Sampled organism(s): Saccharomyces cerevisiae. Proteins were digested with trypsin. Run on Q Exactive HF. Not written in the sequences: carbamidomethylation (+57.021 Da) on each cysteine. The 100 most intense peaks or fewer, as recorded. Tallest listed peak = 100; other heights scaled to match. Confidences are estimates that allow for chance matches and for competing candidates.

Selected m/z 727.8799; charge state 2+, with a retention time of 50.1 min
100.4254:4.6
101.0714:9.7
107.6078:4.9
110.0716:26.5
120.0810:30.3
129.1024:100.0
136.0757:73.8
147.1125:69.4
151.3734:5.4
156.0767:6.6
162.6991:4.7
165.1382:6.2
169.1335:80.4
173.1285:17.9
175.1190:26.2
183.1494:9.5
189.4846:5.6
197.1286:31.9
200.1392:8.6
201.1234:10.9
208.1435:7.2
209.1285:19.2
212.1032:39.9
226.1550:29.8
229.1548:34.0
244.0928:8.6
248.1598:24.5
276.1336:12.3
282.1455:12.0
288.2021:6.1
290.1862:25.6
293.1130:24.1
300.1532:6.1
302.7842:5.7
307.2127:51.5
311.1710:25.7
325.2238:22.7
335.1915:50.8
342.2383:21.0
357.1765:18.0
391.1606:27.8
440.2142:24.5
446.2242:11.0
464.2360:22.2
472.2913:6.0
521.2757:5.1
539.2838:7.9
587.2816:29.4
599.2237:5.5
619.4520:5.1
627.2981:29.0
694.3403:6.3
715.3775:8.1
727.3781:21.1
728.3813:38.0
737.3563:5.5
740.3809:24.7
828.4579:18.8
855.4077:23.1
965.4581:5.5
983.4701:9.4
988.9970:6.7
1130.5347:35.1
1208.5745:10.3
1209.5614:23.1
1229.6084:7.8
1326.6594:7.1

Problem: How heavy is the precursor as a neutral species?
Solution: In daltons, 1453.745, from (m/z − 1.00728) × 2.

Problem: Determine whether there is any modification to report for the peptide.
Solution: No, nothing to report.

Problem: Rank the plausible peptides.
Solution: KPVFQDLYESTK
Confidence in the match: 99%

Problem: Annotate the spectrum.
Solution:
147.1125	y(1)
248.1598	y(2)
335.1915	y(3)
464.2360	y(4)
627.2981	y(5)
740.3809	y(6)
855.4077	y(7)
983.4701	y(8)
1130.5347	y(9)
1229.6084	y(10)
1326.6594	y(11)
226.1550	b(2)
325.2238	b(3)
472.2913	b(4)
715.3775	b(6)
828.4579	b(7)
129.1024	y(1)-H2O
446.2242	y(4)-H2O
965.4581	y(8)-H2O
208.1435	b(2)-H2O
209.1285	b(2)-NH3
307.2127	b(3)-H2O
169.1335	internal PV-CO
197.1286	internal PV
244.0928	internal QD
276.1336	internal FQ
293.1130	internal YE
357.1765	internal QDL
391.1606	internal FQD
587.2816	internal PVFQD
101.0714	imm. Q
120.0810	imm. F
136.0757	imm. Y